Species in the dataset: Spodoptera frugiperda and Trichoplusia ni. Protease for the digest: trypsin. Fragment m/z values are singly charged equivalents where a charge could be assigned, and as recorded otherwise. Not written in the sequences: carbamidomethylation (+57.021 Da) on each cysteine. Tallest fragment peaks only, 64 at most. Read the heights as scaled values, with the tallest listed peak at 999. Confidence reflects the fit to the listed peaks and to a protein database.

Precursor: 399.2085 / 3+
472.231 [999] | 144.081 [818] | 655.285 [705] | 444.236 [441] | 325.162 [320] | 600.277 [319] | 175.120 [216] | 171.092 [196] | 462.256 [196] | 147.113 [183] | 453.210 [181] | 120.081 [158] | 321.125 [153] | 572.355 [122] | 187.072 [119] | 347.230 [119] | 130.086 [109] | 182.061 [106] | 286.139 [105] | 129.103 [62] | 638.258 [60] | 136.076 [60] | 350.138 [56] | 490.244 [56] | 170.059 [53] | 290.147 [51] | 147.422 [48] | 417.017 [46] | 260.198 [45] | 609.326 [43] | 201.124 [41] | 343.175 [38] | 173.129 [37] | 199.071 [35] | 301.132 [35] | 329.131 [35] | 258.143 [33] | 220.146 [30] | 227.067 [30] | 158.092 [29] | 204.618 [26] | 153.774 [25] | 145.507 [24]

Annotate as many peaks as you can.
y1: 147.113
y2: 260.198
y3: 347.230
y4: 462.256
y5: 609.326
b2: 187.072
b3: 343.175
b4: 490.244
y1-H2O: 129.103
y1-NH3: 130.086
b3-H2O: 325.162
b4-H2O: 472.231
int FDS: 350.138
imm. F: 120.081

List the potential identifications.
EGRFPFDSIK (very strong, 99%)

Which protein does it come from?
Short-chain specific acyl-CoA dehydrogenase, mitochondrial (LOC113494744, A0A7E5VL30, Trichoplusia ni), residues 62 to 71.

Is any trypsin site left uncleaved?
Missed after R3; count 1.

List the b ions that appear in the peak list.
b2, b3 and b4.